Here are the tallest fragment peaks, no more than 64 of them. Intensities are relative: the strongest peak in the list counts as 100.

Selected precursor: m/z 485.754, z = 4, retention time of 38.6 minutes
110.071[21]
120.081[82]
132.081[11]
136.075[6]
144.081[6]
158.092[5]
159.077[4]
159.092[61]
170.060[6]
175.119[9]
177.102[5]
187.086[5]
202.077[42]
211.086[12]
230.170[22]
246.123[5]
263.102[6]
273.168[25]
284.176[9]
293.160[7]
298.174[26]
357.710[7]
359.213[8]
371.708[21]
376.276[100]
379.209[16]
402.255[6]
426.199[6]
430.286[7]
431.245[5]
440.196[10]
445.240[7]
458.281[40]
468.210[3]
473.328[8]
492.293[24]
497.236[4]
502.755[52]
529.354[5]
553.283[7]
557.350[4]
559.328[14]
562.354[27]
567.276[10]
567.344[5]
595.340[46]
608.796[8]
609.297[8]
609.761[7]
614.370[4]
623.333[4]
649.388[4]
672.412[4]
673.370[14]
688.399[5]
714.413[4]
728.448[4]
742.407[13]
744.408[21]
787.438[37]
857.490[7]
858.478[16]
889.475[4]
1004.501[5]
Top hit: [+229.1629]-LDHFFDETGSWK[+229.1629]
How sure: near certain
Mods: a TMT 6/10/11-plex tag on the N-terminus and a TMT 6/10/11-plex tag on K12
Formula: C85[13C]8H132N18[15N]2O25
Calculated mass: 1938.9882 Da
Marked peaks:
110.071[21] imm. H
120.081[82] imm. F
132.081[11] none
136.075[6] none
144.081[6] none
158.092[5] none
159.077[4] TG internal
159.092[61] imm. W
170.060[6] none
175.119[9] none
177.102[5] none
187.086[5] none
202.077[42] none
211.086[12] none
230.170[22] intact tag
246.123[5] none
263.102[6] FD internal
273.168[25] y2-NH3^2
284.176[9] none
293.160[7] none
298.174[26] b3^2
357.710[7] none
359.213[8] none
371.708[21] b4^2
376.276[100] y1
379.209[16] none
402.255[6] none
426.199[6] none
430.286[7] a2
431.245[5] none
440.196[10] none
445.240[7] b5^2
458.281[40] b2
468.210[3] none
473.328[8] none
492.293[24] none
497.236[4] none
502.755[52] b6^2
529.354[5] none
553.283[7] none
557.350[4] none
559.328[14] none
562.354[27] y2
567.276[10] b7^2
567.344[5] a3
595.340[46] b3
608.796[8] b8-H2O^2
609.297[8] b8-H2O^2+i
609.761[7] none
614.370[4] none
623.333[4] none
649.388[4] y3
672.412[4] none
673.370[14] none
688.399[5] y4-H2O
714.413[4] a4
728.448[4] none
742.407[13] b4
744.408[21] none
787.438[37] none
857.490[7] none
858.478[16] none
889.475[4] b5
1004.501[5] b6

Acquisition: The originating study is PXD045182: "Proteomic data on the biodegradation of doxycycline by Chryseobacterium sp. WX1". The sample was obtained from Chryseobacterium sp. P567. Protease for the digest: trypsin. Fragmentation was carried out by HCD, with Orbitrap Exploris 480 as the instrument.